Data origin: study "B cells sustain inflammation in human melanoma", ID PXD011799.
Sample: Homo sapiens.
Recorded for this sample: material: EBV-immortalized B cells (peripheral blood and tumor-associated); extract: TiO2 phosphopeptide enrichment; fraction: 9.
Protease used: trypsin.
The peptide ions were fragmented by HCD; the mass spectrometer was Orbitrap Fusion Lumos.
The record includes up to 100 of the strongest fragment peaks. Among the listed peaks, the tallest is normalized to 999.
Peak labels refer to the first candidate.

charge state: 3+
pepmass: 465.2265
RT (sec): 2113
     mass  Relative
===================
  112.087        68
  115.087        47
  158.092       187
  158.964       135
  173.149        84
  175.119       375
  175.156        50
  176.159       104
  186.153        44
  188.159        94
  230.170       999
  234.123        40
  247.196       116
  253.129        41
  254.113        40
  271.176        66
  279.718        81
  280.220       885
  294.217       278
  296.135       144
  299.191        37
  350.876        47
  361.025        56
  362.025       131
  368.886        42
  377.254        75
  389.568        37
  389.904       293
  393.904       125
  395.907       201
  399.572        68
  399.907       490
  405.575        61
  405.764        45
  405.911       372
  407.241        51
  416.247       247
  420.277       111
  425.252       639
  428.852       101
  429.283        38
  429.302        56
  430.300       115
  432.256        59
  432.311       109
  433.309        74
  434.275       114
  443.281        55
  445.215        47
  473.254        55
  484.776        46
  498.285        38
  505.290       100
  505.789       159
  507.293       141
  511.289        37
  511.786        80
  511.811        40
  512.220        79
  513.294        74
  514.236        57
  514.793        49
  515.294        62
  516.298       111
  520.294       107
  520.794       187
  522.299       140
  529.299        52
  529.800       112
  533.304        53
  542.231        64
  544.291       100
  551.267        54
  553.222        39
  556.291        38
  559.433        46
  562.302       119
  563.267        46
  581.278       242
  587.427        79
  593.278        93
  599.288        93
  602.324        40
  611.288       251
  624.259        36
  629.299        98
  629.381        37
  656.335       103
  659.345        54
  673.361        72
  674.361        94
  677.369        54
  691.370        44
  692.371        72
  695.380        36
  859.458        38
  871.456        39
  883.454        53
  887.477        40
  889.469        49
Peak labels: intact tag = 230.170; y1 = 175.119; b1 2+ = 294.217; y1-NH3 = 158.092; b5-H3PO4 2+ = 434.275; b1 = 587.427; b3-H3PO4 2+ = 377.254; imm. R-NH3 = 112.087; y5-H3PO4 = 445.215; a1 = 559.433; b4-H3PO4 2+ = 405.764
Candidates:
#1 (+229.16)-K(+229.16)PS(+79.97)GGSS(+79.97)R, tentative, 60%
#2 (+229.16)-K(+229.16)PS(+79.97)GGS(+79.97)SR, doubtful, 15%
The doubt is over which residue is modified.
Neutral mass: 1392.658 Da